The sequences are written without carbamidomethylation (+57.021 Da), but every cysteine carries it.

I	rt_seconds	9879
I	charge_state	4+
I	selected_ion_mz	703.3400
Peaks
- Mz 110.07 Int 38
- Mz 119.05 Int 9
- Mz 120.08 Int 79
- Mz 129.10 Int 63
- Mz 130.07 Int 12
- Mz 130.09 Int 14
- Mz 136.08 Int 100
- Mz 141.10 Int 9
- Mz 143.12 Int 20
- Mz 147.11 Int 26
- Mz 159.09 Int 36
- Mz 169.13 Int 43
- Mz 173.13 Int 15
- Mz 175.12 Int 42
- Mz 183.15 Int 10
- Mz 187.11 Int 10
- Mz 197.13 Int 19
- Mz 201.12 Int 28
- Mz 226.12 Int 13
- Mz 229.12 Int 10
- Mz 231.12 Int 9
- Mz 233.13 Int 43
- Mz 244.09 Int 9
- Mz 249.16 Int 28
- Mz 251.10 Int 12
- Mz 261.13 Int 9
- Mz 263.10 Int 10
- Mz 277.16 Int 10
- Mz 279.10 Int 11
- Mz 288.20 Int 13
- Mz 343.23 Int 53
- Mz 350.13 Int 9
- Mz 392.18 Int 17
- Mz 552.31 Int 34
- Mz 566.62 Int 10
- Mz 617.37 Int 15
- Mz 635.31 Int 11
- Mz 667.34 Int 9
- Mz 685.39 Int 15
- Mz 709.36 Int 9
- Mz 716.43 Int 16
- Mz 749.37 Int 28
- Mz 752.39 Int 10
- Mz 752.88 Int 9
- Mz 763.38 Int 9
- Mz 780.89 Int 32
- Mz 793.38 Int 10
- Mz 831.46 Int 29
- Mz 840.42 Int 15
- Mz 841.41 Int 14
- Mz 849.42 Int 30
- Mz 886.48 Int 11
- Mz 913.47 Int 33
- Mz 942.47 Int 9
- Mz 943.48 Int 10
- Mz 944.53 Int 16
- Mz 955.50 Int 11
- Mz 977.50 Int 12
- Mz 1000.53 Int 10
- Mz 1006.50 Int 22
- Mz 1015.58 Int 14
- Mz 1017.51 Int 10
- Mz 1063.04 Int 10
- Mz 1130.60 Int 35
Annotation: 110.07 = imm H | 120.08 = imm F | 136.08 = imm Y | 175.12 = y1 | 197.13 = b2-CH4SO | 233.13 = a2 | 261.13 = b2 | 392.18 = int(DYL) | 552.31 = y4 | 566.62 = y13+++ | 667.34 = y5 | 763.38 = y18+++ | 780.89 = y12++ | 840.42 = y13-H2O++ | 849.42 = y13++ | 913.47 = y14++ | 943.48 = y7 | 1006.50 = y16++ | 1063.04 = y17++
Assignment: M[Oxidation]LFDYLADKHGFRQEYLDTLYR - 90%
Elemental formula: C129H188N32O37S | Monoisotopic mass: 2809.3534 Da | Taxon: Homo sapiens

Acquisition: The sample material stems from Homo sapiens. Sample conditions: material: primary fibroblasts; treatment: untreated control; extract: cytoplasmic fraction; method: LC-MS/MS data-dependent, Q Exactive, label-free. Digestion enzyme: trypsin. Fragment ions were generated by HCD.